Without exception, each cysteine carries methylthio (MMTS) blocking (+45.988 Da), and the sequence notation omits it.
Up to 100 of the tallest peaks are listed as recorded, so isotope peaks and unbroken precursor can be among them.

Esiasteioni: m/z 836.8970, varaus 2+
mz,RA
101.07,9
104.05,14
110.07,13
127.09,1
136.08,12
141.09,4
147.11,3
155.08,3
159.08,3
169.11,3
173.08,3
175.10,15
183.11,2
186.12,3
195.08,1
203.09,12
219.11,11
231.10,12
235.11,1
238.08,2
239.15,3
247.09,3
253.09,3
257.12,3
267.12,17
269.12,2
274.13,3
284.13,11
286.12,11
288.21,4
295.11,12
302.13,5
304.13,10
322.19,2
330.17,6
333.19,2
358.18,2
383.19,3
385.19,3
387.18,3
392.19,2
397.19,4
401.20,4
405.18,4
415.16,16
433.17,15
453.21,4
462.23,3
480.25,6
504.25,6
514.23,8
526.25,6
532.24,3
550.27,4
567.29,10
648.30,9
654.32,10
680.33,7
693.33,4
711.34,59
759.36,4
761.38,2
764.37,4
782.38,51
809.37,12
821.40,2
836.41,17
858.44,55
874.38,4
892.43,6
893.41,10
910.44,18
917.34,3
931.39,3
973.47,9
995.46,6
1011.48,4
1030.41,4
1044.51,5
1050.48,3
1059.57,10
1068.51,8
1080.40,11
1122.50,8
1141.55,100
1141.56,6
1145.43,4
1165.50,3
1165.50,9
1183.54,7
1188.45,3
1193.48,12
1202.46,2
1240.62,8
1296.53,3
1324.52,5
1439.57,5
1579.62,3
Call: MATEVPADPLGEEWK (prob. 0.99)
Modifications: none
Matched intensity: 35%
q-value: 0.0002
Observed mass: 1671.779 Da
Order not shown by the fragments: M1-T3, G11-E12, W14-K15
Fragment matches: y10 1141.55 | y7 858.44 | b4-H2O 415.16 | b4 433.17 | imm M 104.05 | b3-H2O 286.12 | b3 304.13 | y5 648.30 | y8 973.47 | b5-H2O 514.23 | y11 1240.62 | int(TEV) 330.17 | a5 504.25 | int(PLGEE) 526.25 | y9 1044.51 | int(ATEV) 401.20 | a4 405.18 | b5 532.24 | y3 462.23 | y6 761.38 | y2 333.19

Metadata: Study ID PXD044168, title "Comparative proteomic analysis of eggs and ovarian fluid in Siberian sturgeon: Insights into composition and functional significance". The biological source of the sample is Acipenser baerii. Proteins were cut into peptides with trypsin. These spectra were measured on Orbitrap Exploris 480.